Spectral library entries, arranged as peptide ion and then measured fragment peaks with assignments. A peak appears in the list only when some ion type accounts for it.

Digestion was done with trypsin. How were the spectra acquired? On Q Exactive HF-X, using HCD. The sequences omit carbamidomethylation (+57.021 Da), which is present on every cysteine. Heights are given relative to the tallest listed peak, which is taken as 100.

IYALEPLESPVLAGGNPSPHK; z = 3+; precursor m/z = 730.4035
136.078	58	imm. Y
147.115	7	y1
249.163	94	a2
277.158	89	b2
314.175	21	internal ALE
348.197	99	b3
381.227	28	y3
424.208	7	y9-NH3++
477.241	40	internal YALE
489.264	9	y10++
565.318	32	y5
587.331	16	y12++
590.327	17	b5
623.348	14	internal PLESPV
630.846	9	y13++
695.370	7	y14++
775.391	8	y8-H2O
776.384	11	y8-NH3
791.429	10	y16-H2O++
793.406	78	y8
800.440	100	y16++
855.954	10	y17-H2O++
864.444	71	y9
864.959	8	y17++
977.526	37	y10
1016.540	12	b9
1076.599	9	y11
1173.653	67	y12
1260.683	30	y13
1389.731	14	y14
1599.884	8	y16
Probability correct: 0.99

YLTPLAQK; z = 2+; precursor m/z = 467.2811
101.073	1	imm. Q
129.104	10	y1-H2O
130.088	4	y1-NH3
136.078	100	imm. Y
147.115	8	y1
171.115	2	internal TP-CO
181.100	2	internal TP-H2O
183.152	4	internal PL-CO
187.147	1	internal LT-CO
199.111	2	internal TP
200.105	3	internal AQ
211.148	4	internal PL
215.142	4	internal LT
249.163	86	a2
257.164	5	y2-H2O
258.148	8	y2-NH3
275.175	8	y2
277.159	33	b2
278.680	10	y5++
282.186	5	internal PLA
294.184	3	internal LTP-H2O
312.198	3	internal LTP
313.193	1	internal LAQ
320.200	8	y6-H2O++
329.207	3	y6++
346.213	19	y3
376.741	5	y7-H2O++
378.208	5	b3
383.234	6	internal TPLA
410.247	6	internal PLAQ
458.275	2	precursor-H2O++
458.770	2	precursor-NH3++
459.299	8	y4
539.325	2	y5-NH3
556.353	46	y5
639.391	5	y6-H2O
641.375	2	b6-H2O
657.402	48	y6
752.482	3	y7-H2O
753.463	1	y7-NH3
770.489	7	y7
Probability correct: 0.99

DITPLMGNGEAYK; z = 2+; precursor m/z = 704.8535
129.104	8	y1-H2O
130.088	5	y1-NH3
136.078	10	imm. Y
147.115	13	y1
171.116	10	internal TP-CO
181.100	3	internal TP-H2O
183.152	45	internal PL-CO
187.147	8	internal IT-CO
197.131	3	internal IT-H2O
199.111	6	internal TP
201.126	100	a2
211.147	36	internal PL
215.142	6	internal IT
229.122	81	b2
294.184	3	internal ITP-H2O
302.177	3	a3
310.180	8	y2
312.159	4	b3-H2O
312.196	8	internal ITP
330.171	28	b3
342.188	6	internal PLM
381.218	8	y3
443.238	3	internal TPLM
540.270	81	y10++
567.285	7	y5
581.792	5	y11-H2O++
590.795	20	y11++
681.325	5	y6
695.849	3	precursor-H2O++
696.346	3	precursor-H2O++ isotope
738.352	50	y7
869.394	63	y8
982.480	24	y9
1079.534	80	y10
1180.583	12	y11
Probability correct: 0.99